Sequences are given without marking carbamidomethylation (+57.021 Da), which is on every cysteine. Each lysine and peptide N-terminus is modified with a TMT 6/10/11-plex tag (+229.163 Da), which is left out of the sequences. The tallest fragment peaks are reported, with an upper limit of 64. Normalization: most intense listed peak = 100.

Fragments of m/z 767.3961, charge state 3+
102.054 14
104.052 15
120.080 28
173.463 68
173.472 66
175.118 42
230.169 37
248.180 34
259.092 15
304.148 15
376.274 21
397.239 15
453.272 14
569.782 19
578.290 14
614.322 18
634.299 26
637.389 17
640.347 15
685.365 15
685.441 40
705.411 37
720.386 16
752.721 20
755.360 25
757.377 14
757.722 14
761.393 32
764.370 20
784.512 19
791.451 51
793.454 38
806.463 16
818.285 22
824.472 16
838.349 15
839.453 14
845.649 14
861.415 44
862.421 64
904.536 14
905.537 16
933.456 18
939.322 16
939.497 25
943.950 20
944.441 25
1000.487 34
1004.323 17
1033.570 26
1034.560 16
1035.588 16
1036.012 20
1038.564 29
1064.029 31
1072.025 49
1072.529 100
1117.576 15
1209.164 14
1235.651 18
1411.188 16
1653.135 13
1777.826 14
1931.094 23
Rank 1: ALFTEIEEALAPWASSSAR, carrying a sodium ion in place of a proton (+21.982 Da) at an undetermined site
Match confidence: highly likely, 90%
Annotation: 175.118 = y_1, 578.290 = y_6, 764.370 = y_7, 861.415 = y_8, 634.299 = y_12++, 755.360 = y_14++, 943.950 = y_17++, 1000.487 = y_18++, 791.451 = b_5, 904.536 = b_6, 1033.570 = b_7, 761.393 = p-H2O+++, 102.054 = Imm-E, 120.080 = Imm-F, 230.169 = tag ion

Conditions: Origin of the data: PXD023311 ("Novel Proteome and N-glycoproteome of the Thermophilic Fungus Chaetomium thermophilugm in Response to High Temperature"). The sample was obtained from Thermochaetoides thermophila. The sample: strain: CGMCC 3.17990; material: mycelium; medium: CCM medium; time: 3 days growth; temperature: 30, 50 and 55 °C mixed in one TMT set; fraction: 11. Digested with trypsin. The fragmentation method was HCD, and the measurements were made on Q Exactive Plus.